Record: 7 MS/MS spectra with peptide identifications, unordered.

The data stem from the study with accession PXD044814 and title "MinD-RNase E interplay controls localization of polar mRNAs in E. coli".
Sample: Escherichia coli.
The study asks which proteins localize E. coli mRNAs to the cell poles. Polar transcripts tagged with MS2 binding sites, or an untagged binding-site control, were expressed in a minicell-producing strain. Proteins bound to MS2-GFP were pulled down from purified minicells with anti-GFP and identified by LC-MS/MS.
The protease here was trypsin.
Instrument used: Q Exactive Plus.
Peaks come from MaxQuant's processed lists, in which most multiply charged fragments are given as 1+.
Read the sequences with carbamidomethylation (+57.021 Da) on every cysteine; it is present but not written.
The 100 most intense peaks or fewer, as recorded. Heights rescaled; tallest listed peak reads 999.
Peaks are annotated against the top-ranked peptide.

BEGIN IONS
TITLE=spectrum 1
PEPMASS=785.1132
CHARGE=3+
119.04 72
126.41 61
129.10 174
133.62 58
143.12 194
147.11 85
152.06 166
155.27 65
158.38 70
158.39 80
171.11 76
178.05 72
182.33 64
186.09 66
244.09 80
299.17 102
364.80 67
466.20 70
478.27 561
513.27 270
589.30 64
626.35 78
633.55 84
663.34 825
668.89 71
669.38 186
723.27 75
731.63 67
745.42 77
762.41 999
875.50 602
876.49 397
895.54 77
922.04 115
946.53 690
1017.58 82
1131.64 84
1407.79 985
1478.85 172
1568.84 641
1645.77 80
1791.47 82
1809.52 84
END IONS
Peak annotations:
129.10: y1-H2O
143.12: a2
147.11: y1
171.11: b2
186.09: internal NA
244.09: internal QD
299.17: b3
478.27: y4
513.27: b5
589.30: y5-NH3
626.35: b6
663.34: y6
668.89: b13++
762.41: y7
875.50: y8
946.53: y9
1017.58: y10
1131.64: y11
1407.79: b14
1478.85: b15
Suggested sequence: AVQDVILKNGALNAAIVGQPAYK, probability 0.99
Precursor error: +0.5 ppm
Protein: Bifunctional aldehyde-alcohol dehydrogenase AdhE (adhE, P0A9Q8)
Taxon: Escherichia coli

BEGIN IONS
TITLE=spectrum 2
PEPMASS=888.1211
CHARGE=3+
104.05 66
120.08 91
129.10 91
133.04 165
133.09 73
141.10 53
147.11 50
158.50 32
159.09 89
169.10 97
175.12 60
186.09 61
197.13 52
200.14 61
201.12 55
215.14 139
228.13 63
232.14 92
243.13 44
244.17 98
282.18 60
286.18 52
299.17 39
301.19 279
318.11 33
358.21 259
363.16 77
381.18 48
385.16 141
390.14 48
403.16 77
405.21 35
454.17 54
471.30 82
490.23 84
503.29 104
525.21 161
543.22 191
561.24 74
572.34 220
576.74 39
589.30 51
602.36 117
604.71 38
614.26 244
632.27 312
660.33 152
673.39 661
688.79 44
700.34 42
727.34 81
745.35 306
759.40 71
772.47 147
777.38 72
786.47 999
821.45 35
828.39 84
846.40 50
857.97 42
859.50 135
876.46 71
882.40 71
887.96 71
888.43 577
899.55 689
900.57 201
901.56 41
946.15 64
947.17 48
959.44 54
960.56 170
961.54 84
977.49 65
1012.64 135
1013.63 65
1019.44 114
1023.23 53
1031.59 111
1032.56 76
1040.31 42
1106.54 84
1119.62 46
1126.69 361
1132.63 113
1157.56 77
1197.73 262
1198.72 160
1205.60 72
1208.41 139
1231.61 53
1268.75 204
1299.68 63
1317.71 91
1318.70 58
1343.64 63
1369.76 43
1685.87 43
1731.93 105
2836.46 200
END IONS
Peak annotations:
104.05: immonium M
129.10: y1-H2O
133.04: immonium C(cam)
147.11: y1
186.09: internal AN
200.14: internal NL-CO
215.14: a2
228.13: internal NL
243.13: b2
244.17: y2
286.18: internal AIT
299.17: internal ANL
301.19: y3
358.21: y4
385.16: b3-H2O
390.14: internal CSAA
403.16: b3
471.30: y5
543.22: b5-H2O
561.24: b5
572.34: y6
614.26: b6-H2O
632.27: b6
673.39: y7
727.34: b7-H2O
745.35: b7
786.47: y8
828.39: b8-H2O
846.40: b8
899.55: y9
959.44: b9-H2O
1012.64: y10
1126.69: y11
1197.73: y12
1268.75: y13
Suggested sequence: ELCSAAITMSDNTAANLLLTTIGGPK, probability 0.99
Precursor error: +2.3 ppm
Protein: Beta-lactamase (blaTEM-1, Q4AE67)
Taxon: Escherichia coli

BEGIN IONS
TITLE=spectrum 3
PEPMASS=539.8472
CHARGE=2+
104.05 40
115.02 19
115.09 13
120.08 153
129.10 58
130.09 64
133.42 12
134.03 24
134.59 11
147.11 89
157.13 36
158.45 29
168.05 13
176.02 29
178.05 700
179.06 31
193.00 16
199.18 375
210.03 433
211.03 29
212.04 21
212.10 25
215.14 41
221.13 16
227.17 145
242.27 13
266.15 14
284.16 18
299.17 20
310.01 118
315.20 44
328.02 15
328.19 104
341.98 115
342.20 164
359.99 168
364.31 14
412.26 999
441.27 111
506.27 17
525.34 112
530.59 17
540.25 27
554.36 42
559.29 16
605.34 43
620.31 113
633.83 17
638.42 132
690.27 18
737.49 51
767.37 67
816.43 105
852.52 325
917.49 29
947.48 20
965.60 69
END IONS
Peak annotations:
129.10: y1-H2O
130.09: y1-NH3
147.11: y1
199.18: a2
227.17: b2
266.15: internal PPA
315.20: y3
328.19: internal LDV
342.20: b3
412.26: y4
441.27: b4
525.34: y5
554.36: b5
638.42: y6
737.49: y7
852.52: y8
965.60: y9
Suggested sequence: ILDVLIPPAK, probability 0.99
Precursor error: +0.1 ppm
Protein: ATP-dependent protease ATPase subunit HslU (hslU, P0A6H6)
Taxon: Escherichia coli

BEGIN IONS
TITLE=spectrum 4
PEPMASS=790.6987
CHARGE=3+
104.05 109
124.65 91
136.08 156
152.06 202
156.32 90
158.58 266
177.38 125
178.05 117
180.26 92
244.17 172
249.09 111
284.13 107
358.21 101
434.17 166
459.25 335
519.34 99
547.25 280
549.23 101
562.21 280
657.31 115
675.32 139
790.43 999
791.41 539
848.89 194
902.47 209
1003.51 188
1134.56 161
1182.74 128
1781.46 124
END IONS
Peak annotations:
104.05: immonium M
136.08: immonium Y
244.17: y2
249.09: b2
284.13: internal PGE
358.21: y3
434.17: b4
459.25: y4
547.25: b5
562.21: internal PGEYD
657.31: b6-H2O
675.32: b6
902.47: y8
1003.51: y9
1134.56: y10
Suggested sequence: M[+15.9949]TANLQPGEYDMTCGLLTNPK, probability 0.99
Precursor error: +1.7 ppm
Protein: Iron uptake system component EfeO (efeO, Q8XAS6)
Taxon: Escherichia coli

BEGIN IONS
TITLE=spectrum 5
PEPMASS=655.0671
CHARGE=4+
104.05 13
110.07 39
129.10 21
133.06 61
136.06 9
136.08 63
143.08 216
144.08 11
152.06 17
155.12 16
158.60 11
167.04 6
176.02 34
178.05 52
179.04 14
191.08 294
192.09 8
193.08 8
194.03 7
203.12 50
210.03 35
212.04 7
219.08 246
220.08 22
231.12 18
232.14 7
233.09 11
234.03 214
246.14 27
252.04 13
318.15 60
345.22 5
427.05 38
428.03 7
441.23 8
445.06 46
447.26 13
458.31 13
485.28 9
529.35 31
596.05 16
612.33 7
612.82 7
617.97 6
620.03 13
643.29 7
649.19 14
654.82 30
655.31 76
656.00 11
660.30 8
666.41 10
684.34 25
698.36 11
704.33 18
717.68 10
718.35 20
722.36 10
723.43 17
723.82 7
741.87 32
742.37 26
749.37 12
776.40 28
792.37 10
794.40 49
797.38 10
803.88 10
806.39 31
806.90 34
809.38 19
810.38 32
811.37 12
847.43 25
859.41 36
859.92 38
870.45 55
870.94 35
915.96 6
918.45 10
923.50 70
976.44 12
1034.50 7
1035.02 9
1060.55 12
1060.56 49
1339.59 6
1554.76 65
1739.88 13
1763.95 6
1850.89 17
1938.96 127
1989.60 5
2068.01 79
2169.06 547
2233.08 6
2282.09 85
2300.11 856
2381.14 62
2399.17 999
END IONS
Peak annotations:
104.05: immonium M
110.07: immonium H
136.08: immonium Y
191.08: a2
192.09: a2 isotope
203.12: internal MV-CO
219.08: b2
220.08: b2 isotope
231.12: internal MV
232.14: y2
233.09: internal MT
318.15: b3
345.22: y3
458.31: y4
529.35: y5
612.33: y11++
666.41: y6
698.36: y13++
723.43: y7
741.87: y14++
797.38: y15-H2O++
806.39: y15++
806.90: y15++ isotope
870.45: y16++
923.50: y9
976.44: b18++
1034.50: y19++
1060.56: y10
1739.88: y16
1850.89: y17-NH3
1938.96: y18
2068.01: y19
2169.06: y20
2282.09: y21-H2O
2300.11: y21
2381.14: y22-H2O
2399.17: y22
Suggested sequence: SMVMTEAQKESTAYHEAGHAIIGR, probability 0.99
Precursor error: -1.2 ppm
Protein: ATP-dependent zinc metalloprotease FtsH (ftsH, Q8X9L0)
Taxon: Escherichia coli

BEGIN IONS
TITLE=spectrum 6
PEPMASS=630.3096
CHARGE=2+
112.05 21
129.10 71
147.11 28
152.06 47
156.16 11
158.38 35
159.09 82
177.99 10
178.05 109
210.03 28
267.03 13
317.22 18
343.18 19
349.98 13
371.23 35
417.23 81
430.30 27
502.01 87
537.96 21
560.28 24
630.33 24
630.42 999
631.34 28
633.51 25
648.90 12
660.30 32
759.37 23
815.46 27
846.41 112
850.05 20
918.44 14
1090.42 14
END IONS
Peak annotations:
129.10: a2
159.09: immonium W
343.18: b3
660.30: y6
759.37: y7
846.41: y8
Suggested sequence: GVWASVNGEGQR, probability 0.90
Precursor error: -0.6 ppm
Protein: Ribokinase (rbsK, P0A9J7)
Taxon: Escherichia coli

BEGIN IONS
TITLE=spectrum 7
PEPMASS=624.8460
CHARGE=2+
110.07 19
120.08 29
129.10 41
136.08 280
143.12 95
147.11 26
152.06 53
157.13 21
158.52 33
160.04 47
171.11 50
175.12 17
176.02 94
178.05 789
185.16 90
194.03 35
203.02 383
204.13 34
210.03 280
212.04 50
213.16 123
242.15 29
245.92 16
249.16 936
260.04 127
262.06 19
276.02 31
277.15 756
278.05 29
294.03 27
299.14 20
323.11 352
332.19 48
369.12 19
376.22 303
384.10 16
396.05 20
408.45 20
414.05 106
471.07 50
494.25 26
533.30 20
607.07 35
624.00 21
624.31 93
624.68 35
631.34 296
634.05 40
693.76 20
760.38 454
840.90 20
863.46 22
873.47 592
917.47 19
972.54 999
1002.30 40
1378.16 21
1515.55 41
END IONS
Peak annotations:
129.10: y1-H2O
136.08: immonium Y
143.12: internal GL-CO
147.11: y1
171.11: internal GL
185.16: internal IV-CO
204.13: y2
213.16: internal IV
249.16: a2
277.15: b2
332.19: y4
376.22: b3
631.34: y7
760.38: y8
873.47: y9
972.54: y10
Suggested sequence: YIVIEGLEGAGK, probability 0.99
Precursor error: +1.0 ppm
Protein: Thymidylate kinase (tmk, Q8X8H6)
Taxon: Escherichia coli